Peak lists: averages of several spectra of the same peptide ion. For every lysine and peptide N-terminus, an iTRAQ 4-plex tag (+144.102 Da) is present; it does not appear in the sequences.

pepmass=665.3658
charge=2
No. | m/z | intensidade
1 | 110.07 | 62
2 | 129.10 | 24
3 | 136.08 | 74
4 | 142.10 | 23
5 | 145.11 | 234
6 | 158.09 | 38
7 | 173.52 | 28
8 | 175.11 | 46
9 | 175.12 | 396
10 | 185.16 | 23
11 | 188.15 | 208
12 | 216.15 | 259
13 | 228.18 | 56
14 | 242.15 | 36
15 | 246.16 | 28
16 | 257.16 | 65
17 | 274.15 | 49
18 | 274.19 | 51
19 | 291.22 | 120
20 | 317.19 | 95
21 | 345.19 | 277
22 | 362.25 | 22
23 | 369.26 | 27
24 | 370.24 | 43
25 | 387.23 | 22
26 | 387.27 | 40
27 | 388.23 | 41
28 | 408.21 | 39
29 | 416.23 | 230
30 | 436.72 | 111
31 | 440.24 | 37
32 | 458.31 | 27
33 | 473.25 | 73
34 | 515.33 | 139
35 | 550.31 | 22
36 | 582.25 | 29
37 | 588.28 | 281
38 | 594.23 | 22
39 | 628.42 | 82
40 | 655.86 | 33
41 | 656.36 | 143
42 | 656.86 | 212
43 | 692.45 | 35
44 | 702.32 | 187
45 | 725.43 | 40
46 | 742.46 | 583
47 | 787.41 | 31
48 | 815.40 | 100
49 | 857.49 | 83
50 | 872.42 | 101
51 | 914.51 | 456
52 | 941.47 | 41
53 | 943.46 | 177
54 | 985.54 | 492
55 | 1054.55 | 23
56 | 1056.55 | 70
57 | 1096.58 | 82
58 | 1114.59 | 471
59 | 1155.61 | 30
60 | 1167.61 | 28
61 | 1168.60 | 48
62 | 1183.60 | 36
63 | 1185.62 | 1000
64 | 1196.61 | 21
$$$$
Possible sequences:
1. AEAGDNLGALVR	0.99
Mods: only the fixed ones
Molecular formula: C53[13C]3H96N17[15N]O19
Monoisotopic mass: 1328.7170 Da
Share of listed intensity explained: 74%
Cleavages seen: 11 of 11
Peak labels: 175.12: y1 | 274.19: y2 | 387.27: y3 | 458.31: y4 | 515.33: y5 | 628.42: y6 | 742.46: y7 | 857.49: y8 | 914.51: y9 | 985.54: y10 | 1114.59: y11 | 216.15: b1 | 345.19: b2 | 416.23: b3 | 473.25: b4 | 588.28: b5 | 702.32: b6 | 815.40: b7 | 872.42: b8 | 943.46: b9 | 1056.55: b10 | 1155.61: b11 | 158.09: y1-NH3 | 257.16: y2-NH3 | 369.26: y3-H2O | 370.24: y3-NH3 | 725.43: y7-NH3 | 1096.58: y11-H2O | 188.15: a1 | 317.19: a2 | 388.23: a3 | 787.41: a7 | 656.36: p-H2O(2+) | 656.86: p-NH3(2+) | 242.15: int LGA | 145.11: whole tag

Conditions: Species of origin: Plasmodium falciparum. Fragmentation: HCD.